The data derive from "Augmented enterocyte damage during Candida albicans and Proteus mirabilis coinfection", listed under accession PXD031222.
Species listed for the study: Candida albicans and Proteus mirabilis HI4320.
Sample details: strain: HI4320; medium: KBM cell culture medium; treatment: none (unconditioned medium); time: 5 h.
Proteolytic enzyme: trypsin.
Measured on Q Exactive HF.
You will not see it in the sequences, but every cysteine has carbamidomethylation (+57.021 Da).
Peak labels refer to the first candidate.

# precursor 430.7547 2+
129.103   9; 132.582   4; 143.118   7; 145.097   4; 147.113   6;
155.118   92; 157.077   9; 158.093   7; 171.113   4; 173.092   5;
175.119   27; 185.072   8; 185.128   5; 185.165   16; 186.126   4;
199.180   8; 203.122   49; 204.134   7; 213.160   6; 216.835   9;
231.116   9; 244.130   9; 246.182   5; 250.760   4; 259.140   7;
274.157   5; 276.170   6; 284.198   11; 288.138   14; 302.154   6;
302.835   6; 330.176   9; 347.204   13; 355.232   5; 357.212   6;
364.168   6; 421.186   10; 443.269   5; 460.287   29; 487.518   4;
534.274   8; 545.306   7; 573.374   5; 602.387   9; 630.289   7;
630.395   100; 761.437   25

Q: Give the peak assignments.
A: 175.119 y1 +R, 276.170 y2 +T, 347.204 y3 +A, 460.287 y4 +I, 573.374 y5 +I, 630.395 y6 +G, 761.437 y7 +M, 231.116 b2 +VM, 288.138 b3 +G, 158.093 y1-NH3, 259.140 y2-NH3, 330.176 y3-NH3, 203.122 a2, 143.118 int. GI-CO, 145.097 int. AT-CO, 171.113 int. GI, 173.092 int. AT, 185.128 int. IA, 284.198 int. GII, 302.154 int. MGI, 355.232 int. GIIA

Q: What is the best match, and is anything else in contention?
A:
  VMGIIATR	very high, 99%

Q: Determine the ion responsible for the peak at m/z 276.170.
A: The m/z 276.170 peak is y2, meaning the last 2 residues (TR), charge 1+.